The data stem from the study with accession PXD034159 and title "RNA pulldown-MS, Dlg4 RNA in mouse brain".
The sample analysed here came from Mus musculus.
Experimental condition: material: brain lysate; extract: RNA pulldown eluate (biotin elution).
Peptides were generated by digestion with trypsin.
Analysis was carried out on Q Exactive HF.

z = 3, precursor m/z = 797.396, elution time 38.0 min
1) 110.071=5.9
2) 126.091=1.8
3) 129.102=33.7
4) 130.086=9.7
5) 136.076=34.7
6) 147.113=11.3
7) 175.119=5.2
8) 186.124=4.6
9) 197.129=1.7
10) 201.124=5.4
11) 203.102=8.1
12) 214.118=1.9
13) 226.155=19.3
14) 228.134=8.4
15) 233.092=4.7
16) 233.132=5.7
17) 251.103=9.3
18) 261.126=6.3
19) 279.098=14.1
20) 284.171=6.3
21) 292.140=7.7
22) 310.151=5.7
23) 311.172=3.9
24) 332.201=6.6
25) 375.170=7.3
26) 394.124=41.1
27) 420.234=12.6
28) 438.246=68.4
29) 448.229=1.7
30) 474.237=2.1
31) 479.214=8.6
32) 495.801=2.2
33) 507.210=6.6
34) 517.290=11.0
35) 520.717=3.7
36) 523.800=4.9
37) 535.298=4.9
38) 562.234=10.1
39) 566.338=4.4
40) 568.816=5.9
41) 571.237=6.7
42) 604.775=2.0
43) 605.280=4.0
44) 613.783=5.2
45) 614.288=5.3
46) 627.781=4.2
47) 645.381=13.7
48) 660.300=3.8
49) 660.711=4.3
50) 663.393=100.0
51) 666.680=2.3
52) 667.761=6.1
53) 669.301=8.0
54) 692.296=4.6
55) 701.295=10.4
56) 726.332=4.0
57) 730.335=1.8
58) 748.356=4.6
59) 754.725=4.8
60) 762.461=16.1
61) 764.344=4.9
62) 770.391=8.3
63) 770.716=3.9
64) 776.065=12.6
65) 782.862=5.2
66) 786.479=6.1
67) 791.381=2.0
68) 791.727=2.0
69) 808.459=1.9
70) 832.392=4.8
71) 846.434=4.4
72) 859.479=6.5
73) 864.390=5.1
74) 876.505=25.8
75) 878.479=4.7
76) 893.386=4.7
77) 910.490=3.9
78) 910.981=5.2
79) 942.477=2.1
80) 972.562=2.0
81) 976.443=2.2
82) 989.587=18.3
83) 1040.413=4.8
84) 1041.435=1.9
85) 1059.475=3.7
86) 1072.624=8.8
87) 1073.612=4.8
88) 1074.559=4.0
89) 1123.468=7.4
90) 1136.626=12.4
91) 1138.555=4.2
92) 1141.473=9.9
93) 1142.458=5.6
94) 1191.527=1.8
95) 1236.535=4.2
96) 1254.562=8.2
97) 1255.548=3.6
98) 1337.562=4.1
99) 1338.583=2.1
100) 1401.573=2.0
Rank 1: YDDLKEEM[Oxidation]TLM[Oxidation]LNVPKPGHK
Conf.: very strong
Modified residues: oxidation on M8 and oxidation on M11 | Explained intensity: 77% | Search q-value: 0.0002 | Organism: Mus musculus | Neutral mass: 2389.166 Da
Assigned peaks: 110.071 -> immonium H; 129.102 -> y1-18; 130.086 -> y1-17; 136.076 -> immonium Y; 147.113 -> y1; 186.124 -> int. NV-28; 197.129 -> int. VP; 214.118 -> int. NV; 226.155 -> int. PK; 228.134 -> int. LN; 233.132 -> int. LM[Oxidation]-28; 251.103 -> a2; 261.126 -> int. LM[Oxidation]; 279.098 -> b2; 284.171 -> y2; 292.140 -> int. PGH; 311.172 -> int. NVP; 332.201 -> y6^2; 375.170 -> int. M[Oxidation]LN; 394.124 -> b3; 420.234 -> y4-18; 438.246 -> y4; 474.237 -> int. M[Oxidation]LNV; 479.214 -> a4; 507.210 -> b4; 517.290 -> int. PKPGH; 520.717 -> b8^2; 562.234 -> b9-18^2; 566.338 -> y5; 568.816 -> y10^2; 571.237 -> b9^2; 627.781 -> b10^2; 663.393 -> y6; 692.296 -> b11-18^2; 701.295 -> b11^2; 762.461 -> y7; 764.344 -> b6; 776.065 -> parent-64^3; 791.381 -> parent-18^3; 791.727 -> parent-17^3; 859.479 -> y8-17; 864.390 -> b14^2; 876.505 -> y8; 893.386 -> b7; 910.490 -> y16-64^2; 942.477 -> y16^2; 972.562 -> y9-17; 989.587 -> y9; 1040.413 -> b8; 1072.624 -> y10-64; 1123.468 -> b9-18; 1136.626 -> y10; 1141.473 -> b9; 1236.535 -> b10-18; 1254.562 -> b10; 1401.573 -> b11